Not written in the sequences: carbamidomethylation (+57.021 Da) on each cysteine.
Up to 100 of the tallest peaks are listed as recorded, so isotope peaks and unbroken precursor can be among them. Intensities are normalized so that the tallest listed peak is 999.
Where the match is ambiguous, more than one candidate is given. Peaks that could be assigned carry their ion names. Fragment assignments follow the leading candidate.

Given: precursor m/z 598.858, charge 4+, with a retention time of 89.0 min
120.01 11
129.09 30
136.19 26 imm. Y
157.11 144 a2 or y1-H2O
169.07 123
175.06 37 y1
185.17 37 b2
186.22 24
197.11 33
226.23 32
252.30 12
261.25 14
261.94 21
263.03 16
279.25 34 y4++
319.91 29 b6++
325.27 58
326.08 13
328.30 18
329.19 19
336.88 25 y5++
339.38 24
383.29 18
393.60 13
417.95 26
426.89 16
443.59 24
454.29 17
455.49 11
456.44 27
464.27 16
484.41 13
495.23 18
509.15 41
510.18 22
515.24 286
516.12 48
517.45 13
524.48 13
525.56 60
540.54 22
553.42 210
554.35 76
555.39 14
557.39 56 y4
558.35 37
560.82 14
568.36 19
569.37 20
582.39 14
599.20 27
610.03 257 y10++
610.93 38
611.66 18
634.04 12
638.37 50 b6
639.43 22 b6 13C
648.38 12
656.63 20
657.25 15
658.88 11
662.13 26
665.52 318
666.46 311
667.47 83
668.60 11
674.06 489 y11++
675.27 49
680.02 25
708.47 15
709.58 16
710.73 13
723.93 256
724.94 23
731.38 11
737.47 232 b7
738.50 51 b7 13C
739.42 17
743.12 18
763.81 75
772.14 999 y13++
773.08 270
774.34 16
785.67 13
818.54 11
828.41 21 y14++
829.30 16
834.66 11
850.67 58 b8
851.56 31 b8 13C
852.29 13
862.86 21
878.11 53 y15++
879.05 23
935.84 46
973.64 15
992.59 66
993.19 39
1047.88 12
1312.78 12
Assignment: AIPKIDVLPVQGINVYDILRR
Confidence in the match: firm, 99%
Calculated mass: 2391.4002 Da
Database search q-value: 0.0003
Protein: Large ribosomal subunit protein uL4 (rplD, A9W4Q2)
Location: 168-188
Observed mass: 2391.403 Da
Order not shown by the fragments: A1-I2, P3-D6, P9-V10, G12-Y16, I18-R20

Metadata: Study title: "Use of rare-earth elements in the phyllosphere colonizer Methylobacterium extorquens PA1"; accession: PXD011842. Species sampled: Methylorubrum extorquens PA1. Conditions of this sample: strain: PA1; material: bacterial cells. The digestion used trypsin. Note that the data were acquired on Orbitrap Fusion with HCD fragmentation. MS2 resolution: low (0.5 m/z tolerance).